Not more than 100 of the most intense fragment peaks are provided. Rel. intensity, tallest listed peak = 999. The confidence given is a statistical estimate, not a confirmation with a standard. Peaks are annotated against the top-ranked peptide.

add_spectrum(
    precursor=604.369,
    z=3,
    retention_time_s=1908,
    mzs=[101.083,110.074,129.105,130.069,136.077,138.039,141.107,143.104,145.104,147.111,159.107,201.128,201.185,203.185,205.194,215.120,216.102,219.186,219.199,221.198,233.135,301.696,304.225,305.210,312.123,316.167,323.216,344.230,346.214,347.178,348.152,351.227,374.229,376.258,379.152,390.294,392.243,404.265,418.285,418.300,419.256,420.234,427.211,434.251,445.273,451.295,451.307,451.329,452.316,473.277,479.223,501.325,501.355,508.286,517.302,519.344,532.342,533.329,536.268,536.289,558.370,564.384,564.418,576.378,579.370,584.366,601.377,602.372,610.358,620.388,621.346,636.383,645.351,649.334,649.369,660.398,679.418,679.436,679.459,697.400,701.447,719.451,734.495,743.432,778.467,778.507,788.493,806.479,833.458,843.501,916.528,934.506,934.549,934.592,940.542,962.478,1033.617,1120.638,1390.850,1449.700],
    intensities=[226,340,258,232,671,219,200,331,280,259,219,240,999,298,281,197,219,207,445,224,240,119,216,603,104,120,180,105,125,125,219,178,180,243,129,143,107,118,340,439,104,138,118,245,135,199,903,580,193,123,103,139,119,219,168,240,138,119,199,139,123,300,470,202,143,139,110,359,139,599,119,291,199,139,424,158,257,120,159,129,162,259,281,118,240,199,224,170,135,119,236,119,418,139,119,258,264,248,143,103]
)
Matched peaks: 679.436 is y3 +DLK[iTRAQ8plex] | 778.507 is y4 +V | 697.400 is y10 2+ | 418.300 is b1 +[iTRAQ8plex]-I | 519.344 is b2 +T | 620.388 is b3 +T | 719.451 is b4 +V | 806.479 is b5 +S | 934.549 is b6 +Q | 1033.617 is b7 +V | 501.325 is b2-H2O | 602.372 is b3-H2O | 701.447 is b4-H2O | 788.493 is b5-H2O | 916.528 is b6-H2O | 305.210 is intact tag
Best candidate: [iTRAQ8plex]-ITTVSQVVDLK[iTRAQ8plex] (confident, 99%)
PTMs: an iTRAQ 8-plex tag on the N-terminus and an iTRAQ 8-plex tag on K11
Monoisotopic mass: 1810.1025 Da
Intensity explained: 20%
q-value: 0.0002

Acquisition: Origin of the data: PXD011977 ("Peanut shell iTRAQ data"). Sampled organism(s): Arachis hypogaea. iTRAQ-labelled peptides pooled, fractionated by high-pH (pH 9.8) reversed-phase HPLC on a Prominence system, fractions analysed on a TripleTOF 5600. Sample conditions: run type: fraction series; material: shell; extract: high-pH reversed-phase peptide fraction; itraq channels: mixed treatment conditions. Protein cleavage by trypsin. For these measurements the instrument was TripleTOF 5600.